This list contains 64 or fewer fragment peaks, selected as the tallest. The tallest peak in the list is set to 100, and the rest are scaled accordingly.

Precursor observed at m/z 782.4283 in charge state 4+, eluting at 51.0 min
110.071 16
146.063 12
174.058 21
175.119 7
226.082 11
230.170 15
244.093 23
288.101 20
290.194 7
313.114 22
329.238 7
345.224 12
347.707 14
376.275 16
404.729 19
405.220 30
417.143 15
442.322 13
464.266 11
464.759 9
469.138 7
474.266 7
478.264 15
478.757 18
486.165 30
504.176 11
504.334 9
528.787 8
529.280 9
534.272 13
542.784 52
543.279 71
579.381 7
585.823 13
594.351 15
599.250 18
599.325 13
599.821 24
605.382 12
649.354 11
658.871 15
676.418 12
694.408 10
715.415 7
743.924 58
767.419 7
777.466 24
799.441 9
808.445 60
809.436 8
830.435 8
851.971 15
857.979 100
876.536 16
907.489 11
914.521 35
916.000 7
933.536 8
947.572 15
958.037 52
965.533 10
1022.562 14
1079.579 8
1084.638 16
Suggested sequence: [TMT6plex]-VLHDNFEIVQGLM[Oxidation]TTVHAVTATQK[TMT6plex]
ID confidence: high, 99%
Mods: a TMT 6/10/11-plex tag on the N-terminus, oxidation on M13 and a TMT 6/10/11-plex tag on K24
Formula: C133[13C]8H230N34[15N]2O41S
Precursor error: -3.5 ppm
Bonds covered: 18 of 23
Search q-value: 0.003
Fragment assignments:
imm. H 110.071
whole tag 230.170
b3(2+) 290.194
b1 329.238
b4(2+) 347.707
y1 376.275
b5(2+) 404.729
b2 442.322
b6(2+) 478.264
y2 504.334
b7-17(2+) 534.272
b7(2+) 542.784
b3 579.381
b8(2+) 599.325
y3 605.382
y4 676.418
b4 694.408
y5 777.466
b5 808.445
y14(2+) 851.971
y6 876.536
y15-17(2+) 907.489
y15(2+) 916.000
y16-64(2+) 933.536
y7 947.572
y16(2+) 965.533
y8 1084.638

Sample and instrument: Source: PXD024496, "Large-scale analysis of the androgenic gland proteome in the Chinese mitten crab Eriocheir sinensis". This one is from Eriocheir sinensis. Proteome profiling of the androgenic gland of the Chinese mitten crab, part of a genome project that combined multiple omics to study sexual development. Androgenic gland samples from three crabs were analysed with no experimental groups. Digestion enzyme: trypsin. Acquired on Q Exactive HF with HCD.